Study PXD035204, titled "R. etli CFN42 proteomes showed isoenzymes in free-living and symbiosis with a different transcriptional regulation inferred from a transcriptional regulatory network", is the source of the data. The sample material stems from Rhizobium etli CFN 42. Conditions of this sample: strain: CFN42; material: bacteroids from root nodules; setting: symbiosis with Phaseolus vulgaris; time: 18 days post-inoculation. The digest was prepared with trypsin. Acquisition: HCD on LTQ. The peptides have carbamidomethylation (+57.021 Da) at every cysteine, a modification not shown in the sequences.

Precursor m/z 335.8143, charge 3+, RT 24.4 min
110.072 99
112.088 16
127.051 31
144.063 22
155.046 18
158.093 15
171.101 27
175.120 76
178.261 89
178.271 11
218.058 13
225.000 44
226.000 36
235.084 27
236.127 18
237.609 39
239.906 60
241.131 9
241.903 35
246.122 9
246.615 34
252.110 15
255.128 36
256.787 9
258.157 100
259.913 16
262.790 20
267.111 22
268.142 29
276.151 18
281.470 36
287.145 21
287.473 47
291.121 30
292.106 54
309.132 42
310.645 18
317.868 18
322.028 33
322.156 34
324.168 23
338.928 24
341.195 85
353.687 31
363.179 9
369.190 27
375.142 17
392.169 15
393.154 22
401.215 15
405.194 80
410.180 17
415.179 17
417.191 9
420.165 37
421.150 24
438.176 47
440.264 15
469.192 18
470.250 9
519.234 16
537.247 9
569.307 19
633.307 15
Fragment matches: {"175.120": "y1 +R", "322.156": "y2 +M[+15.9949]", "469.192": "y3 +M[+15.9949]", "309.132": "b3 +GNH", "438.176": "b4 +E", "537.247": "b5 +V", "158.093": "y1-NH3", "258.157": "y2-CH4SO", "405.194": "y3-CH4SO", "633.307": "y5-CH4SO", "155.046": "b2-NH3", "291.121": "b3-H2O", "292.106": "b3-NH3", "420.165": "b4-H2O", "421.150": "b4-NH3", "519.234": "b5-H2O", "410.180": "a4", "110.072": "immonium H", "112.088": "immonium R-NH3"}
Proposed peptide: GNHEVM[+15.9949]M[+15.9949]R, probability 0.99
Explained intensity: 39%
Bond coverage: 5 of 7
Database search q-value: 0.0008
Taxon: Rhizobium etli
Neutral mass: 1004.421 Da
Stretches of unproven order: G1-H3